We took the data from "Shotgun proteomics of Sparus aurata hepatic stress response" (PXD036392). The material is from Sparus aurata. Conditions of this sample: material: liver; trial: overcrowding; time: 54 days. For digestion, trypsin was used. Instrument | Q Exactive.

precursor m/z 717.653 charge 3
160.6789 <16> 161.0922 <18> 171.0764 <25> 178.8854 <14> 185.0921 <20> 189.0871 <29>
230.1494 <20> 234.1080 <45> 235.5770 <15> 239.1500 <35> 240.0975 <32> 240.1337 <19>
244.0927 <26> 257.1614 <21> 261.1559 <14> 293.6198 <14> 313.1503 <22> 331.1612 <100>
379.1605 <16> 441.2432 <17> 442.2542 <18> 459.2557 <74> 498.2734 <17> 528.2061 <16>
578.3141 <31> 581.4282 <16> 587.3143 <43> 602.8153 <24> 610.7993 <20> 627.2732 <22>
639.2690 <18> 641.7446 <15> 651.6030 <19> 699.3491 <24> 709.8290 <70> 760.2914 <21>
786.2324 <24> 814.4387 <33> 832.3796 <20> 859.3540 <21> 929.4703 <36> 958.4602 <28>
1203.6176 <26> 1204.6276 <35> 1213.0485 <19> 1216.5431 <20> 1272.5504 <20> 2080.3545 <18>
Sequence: STSGSGSVNTGEEDQQQKPSQ
Confidence: 90%
Modified residues: none; Molecular formula: C83H135N27O40; Theoretical neutral mass: 2149.9360 Da; Intensity explained: 33%; Protein match: ubiquitinyl hydrolase 1 (ATXN3, A0A671W4T9); Position in protein: 328-348; Species: Sparus aurata; Order taken from the database: S1-T2, S3-G11, D14-Q16, S20-Q21
Peak assignments: 331.1612 y3+, 459.2557 y4+, 234.1080 y2+, 587.3143 y5+, 189.0871 b2+, 958.4602 y8+, 171.0764 b2-H2O+, 313.1503 y3-H2O+, 1216.5431 y10+, 161.0922 a2+, 441.2432 y4-H2O+